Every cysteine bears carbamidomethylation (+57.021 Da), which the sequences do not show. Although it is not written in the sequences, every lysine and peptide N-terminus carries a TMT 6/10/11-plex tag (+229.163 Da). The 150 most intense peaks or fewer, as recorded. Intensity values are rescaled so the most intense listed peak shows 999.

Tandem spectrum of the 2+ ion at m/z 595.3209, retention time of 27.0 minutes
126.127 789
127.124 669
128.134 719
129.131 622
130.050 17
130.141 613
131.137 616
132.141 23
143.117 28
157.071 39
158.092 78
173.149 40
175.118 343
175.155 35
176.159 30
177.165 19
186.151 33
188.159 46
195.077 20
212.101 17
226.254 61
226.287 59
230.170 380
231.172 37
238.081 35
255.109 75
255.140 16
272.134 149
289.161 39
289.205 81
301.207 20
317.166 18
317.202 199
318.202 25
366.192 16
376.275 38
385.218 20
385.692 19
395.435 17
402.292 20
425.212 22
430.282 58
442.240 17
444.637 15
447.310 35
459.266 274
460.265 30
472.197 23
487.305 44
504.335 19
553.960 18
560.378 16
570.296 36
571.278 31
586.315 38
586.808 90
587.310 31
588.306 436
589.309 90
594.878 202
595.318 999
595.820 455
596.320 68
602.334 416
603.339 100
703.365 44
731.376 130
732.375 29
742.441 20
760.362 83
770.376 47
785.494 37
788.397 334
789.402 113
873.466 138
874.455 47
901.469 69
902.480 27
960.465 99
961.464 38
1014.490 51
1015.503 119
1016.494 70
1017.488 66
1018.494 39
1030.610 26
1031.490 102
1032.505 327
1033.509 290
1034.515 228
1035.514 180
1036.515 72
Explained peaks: 175.118 [y1] | 289.161 [y2] | 459.266 [y4] | 588.306 [y5] | 760.362 [y7] | 317.202 [b1] | 430.282 [b2] | 487.305 [b3] | 602.334 [b4] | 731.376 [b5] | 788.397 [b6] | 158.092 [y1-17] | 272.134 [y2-17] | 385.218 [y3-17] | 442.240 [y4-17] | 570.296 [y5-18] | 571.278 [y5-17] | 289.205 [a1] | 402.292 [a2] | 586.315 [precursor-18^2] | 586.808 [precursor-17^2] | 595.318 [precursor^2] | 230.170 [tag ion] | 126.127 [reporter ion] | 127.124 [reporter ion] | 128.134 [reporter ion] | 129.131 [reporter ion] | 130.141 [reporter ion] | 131.137 [reporter ion] | 132.141 [reporter ion isotope] | 231.172 [tag ion isotope] | 318.202 [b1 isotope] | 460.265 [y4 isotope] | 587.310 [precursor-17^2 isotope] | 589.309 [y5 isotope] | 595.820 [precursor^2 isotope] | 596.320 [precursor^2 2nd isotope] | 603.339 [b4 isotope] | 732.375 [b5 isotope] | 789.402 [b6 isotope]
Interpretation: SLGDEGLNR 0.99
Modified residues: only the fixed ones
Molecular formula: C46[13C]4H85N14[15N]O18
Theoretical neutral mass: 1188.6302 Da
Mass error: -2.4 ppm
Bond coverage: 8 of 8
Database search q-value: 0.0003
Observed mass: 1188.627 Da
Order not shown by the fragments: none

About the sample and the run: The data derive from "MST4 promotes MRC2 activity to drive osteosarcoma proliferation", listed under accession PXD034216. Material from Homo sapiens was analysed. Sample details: strain: SaOS-2; material: osteosarcoma cells; tmt mix: MST4 overexpression and empty vector control, three replicates each. Protein cleavage by trypsin. Acquisition details: instrument Orbitrap Fusion, fragmentation HCD.